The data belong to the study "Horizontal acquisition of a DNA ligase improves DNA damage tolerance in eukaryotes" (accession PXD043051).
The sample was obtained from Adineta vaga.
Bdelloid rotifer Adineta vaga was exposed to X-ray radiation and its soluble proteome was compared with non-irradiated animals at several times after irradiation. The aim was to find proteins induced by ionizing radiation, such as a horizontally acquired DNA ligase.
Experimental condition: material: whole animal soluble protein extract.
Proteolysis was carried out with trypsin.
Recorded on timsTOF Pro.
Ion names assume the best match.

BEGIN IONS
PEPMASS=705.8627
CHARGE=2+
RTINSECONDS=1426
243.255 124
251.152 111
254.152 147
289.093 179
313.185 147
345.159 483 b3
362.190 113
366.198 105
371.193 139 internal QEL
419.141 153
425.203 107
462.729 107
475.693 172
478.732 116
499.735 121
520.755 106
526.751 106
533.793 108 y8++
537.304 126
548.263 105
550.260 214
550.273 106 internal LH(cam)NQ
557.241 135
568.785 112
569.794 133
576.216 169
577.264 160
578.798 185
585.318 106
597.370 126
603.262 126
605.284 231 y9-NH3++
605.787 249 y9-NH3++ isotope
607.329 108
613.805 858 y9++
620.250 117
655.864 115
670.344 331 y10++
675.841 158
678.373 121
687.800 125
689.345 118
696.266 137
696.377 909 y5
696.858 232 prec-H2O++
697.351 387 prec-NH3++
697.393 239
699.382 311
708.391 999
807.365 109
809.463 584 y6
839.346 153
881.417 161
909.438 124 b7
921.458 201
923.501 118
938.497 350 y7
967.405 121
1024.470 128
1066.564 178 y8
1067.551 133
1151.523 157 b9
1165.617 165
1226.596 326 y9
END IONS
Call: ALC(cam)QELH(cam)NQLK
Estimated confidence: 90%
Modified residues: carbamidomethylation on C3 and carbamidomethylation on H7
Bond coverage: 8 of 10
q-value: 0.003